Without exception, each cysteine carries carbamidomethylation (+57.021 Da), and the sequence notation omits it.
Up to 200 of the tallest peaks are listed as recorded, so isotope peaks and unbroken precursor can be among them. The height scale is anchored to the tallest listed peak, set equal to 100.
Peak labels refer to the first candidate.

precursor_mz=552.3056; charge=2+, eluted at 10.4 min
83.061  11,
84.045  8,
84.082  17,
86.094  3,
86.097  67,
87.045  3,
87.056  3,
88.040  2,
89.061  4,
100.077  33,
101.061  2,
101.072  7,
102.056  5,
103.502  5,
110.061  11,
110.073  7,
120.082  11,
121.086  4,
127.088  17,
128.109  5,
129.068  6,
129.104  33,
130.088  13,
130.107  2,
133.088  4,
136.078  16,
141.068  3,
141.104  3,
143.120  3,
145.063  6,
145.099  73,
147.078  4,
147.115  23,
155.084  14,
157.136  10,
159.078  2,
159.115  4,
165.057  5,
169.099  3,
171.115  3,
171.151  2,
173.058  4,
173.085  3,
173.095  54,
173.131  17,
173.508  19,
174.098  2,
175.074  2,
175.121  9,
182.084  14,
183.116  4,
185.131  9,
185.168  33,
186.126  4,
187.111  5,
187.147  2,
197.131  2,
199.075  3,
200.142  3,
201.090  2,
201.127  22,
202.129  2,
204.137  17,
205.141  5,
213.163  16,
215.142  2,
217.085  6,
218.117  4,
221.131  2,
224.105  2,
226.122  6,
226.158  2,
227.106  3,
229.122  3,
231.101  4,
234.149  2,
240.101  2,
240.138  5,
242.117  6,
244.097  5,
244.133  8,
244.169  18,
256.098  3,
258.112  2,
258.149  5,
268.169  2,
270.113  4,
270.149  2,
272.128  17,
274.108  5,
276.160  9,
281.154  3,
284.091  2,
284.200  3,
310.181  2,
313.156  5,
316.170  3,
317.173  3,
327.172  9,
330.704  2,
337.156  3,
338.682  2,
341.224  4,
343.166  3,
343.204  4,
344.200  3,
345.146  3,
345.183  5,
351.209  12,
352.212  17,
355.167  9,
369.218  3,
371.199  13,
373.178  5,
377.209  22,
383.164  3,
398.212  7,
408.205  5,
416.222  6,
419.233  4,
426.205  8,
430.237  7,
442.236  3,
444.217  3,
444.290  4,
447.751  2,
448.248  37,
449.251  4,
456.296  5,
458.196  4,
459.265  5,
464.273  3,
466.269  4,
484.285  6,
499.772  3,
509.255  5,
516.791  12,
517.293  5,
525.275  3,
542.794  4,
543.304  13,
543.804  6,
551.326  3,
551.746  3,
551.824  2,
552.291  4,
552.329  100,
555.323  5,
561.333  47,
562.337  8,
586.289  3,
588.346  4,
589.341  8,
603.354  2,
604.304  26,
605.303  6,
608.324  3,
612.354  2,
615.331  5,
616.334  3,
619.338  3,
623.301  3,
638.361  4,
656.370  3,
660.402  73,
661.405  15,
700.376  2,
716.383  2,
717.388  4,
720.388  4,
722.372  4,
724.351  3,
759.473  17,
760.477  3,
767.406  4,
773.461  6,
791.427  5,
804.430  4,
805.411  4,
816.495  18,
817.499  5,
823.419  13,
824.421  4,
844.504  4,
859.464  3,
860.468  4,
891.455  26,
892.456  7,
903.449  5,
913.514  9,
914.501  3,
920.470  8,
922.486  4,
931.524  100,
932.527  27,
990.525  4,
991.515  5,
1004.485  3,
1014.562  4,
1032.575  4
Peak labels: y1 +K = 147.115; y2 +E = 276.160; y3 +T = 377.209; y4 +A = 448.248; y5 +I = 561.333; y6 +V = 660.402; y6(2+) = 330.704; y7 +V = 759.473; y8 +G = 816.495; y9 +N(deam) = 931.524; y9(2+) = 466.269; y10 +T = 1032.575; y10(2+) = 516.791; b2 +AT = 173.095; b4 +N(deam)G = 345.146; b5 +V = 444.217; b7 +VI = 656.370; y1-H2O = 129.104; y1-NH3 = 130.088; y2-H2O = 258.149; y4-H2O = 430.237; y9-H2O = 913.514; y9-NH3 = 914.501; y10-H2O = 1014.562; b2-H2O = 155.084; b3-H2O = 270.113; b5-H2O = 426.205; b6-H2O = 525.275; b7-H2O = 638.361; a2 = 145.099; a5 = 416.222; precursor-H2O(2+) = 543.304; N(deam)G-CO internal = 145.063; IA-CO internal = 157.136; N(deam)G internal = 173.058; IA internal = 185.131; VI-CO internal = 185.168; TN(deam)-H2O internal = 199.075; VI internal = 213.163; TN(deam) internal = 217.085; TE internal = 231.101; TN(deam)G-H2O internal = 256.098; N(deam)GV internal = 272.128; TN(deam)G internal = 274.108; VIA internal = 284.200; N(deam)GVV internal = 371.199; TN(deam)GV internal = 373.178; Imm-E-H2O = 84.045; Imm-K-NH3 = 84.082; Imm-L/I = 86.097; Imm-E = 102.056; y1-H2O 13C = 130.107; b2 13C = 174.098; y4 13C = 449.251; y10(2+) 13C = 517.293; precursor-H2O(2+) 13C = 543.804; y5 13C = 562.337; y6 13C = 661.405; y7 13C = 760.477; y8 13C = 817.499; y9 13C = 932.527
Assignment: ATN(deam)GVVIATEK 99%
Formula: C47H82N12O18 | Theoretical neutral mass: 1102.5870 Da | Explained intensity: 52% | Bonds covered: 10 of 10 | Source protein: Proteasome subunit alpha type-2 (PRE8, P23639) | Order taken from the database: none

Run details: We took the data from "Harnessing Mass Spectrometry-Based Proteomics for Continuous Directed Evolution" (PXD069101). Sample species: Saccharomyces cerevisiae. The sample: method: nano C18 LC, Orbitrap Fusion DDA, label-free. Proteins were digested with trypsin. Frag. method: HCD.